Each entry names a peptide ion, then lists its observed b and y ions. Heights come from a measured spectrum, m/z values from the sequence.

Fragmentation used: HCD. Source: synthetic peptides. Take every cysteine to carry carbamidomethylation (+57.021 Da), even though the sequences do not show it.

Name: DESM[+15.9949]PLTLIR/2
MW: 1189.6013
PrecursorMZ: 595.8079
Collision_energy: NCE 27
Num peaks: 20
175.1190 4 y1+
245.0768 11 b2+
288.2030 3 y2+
332.1089 9 b3+
356.7394 5 y6++
401.2871 5 y3+
430.2571 7 y7++
473.7731 9 y8++
479.1442 6 b4+
502.3347 9 y4+
538.2944 1 y9++
576.1970 1 b5+
615.4188 3 y5+
689.2811 1 b6+
712.4716 100 y6+
790.3287 1 b7+
859.5070 6 y7+
903.4128 1 b8+
946.5390 10 y8+
1016.4969 1 b9+

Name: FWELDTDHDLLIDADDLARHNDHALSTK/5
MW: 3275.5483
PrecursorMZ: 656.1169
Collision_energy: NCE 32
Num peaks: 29
147.1128 19 y1+
248.1605 11 y2+
328.6899 8 y6++
334.1550 45 b2+
335.1925 16 y3+
448.2766 15 y4+
454.9128 8 y12+++
463.1976 9 b3+
493.2551 7 y13+++
519.3137 12 y5+
555.2764 19 y15+++
576.2817 5 b4+
593.6187 12 y16+++
625.3234 15 y11++
631.3134 15 y17+++
681.8655 21 y12++
739.3790 29 y13++
771.3995 5 y7+
790.7314 9 y21+++
796.8924 32 y14++
832.4109 45 y15++
862.7563 6 y23+++
889.9244 100 y16++
901.0986 16 y24+++
938.7933 18 y25+++
946.4665 38 y17++
1003.0085 17 y18++
1059.5505 10 y19++
1117.0640 7 y20++

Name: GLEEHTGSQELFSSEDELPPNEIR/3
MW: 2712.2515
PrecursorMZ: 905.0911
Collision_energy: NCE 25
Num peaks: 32
175.1190 3 y1+
288.2030 3 y2+
314.6743 1 y5++
363.2007 45 y6++
417.2456 1 y3+
534.7333 3 b10++
566.2569 1 b5+
591.2753 4 b11++
628.3413 7 y5+
664.8095 4 b12++
708.3255 2 b13++
725.3940 100 y6+
838.4781 8 y7+
873.8763 3 b16++
938.3976 6 b17++
939.4166 5 b9+
967.5208 5 y8+
994.9396 5 b18++
1068.4592 8 b10+
1082.5476 9 y9+
1181.5433 10 b11+
1211.5902 3 y10+
1298.6223 4 y11+
1328.6117 9 b12+
1328.6223 9 y23++
1385.6543 4 y12+
1415.6438 3 b13+
1502.6758 1 b14+
1532.7228 2 y13+
1631.7184 1 b15+
1875.7880 1 b17+
1988.8719 3 b18+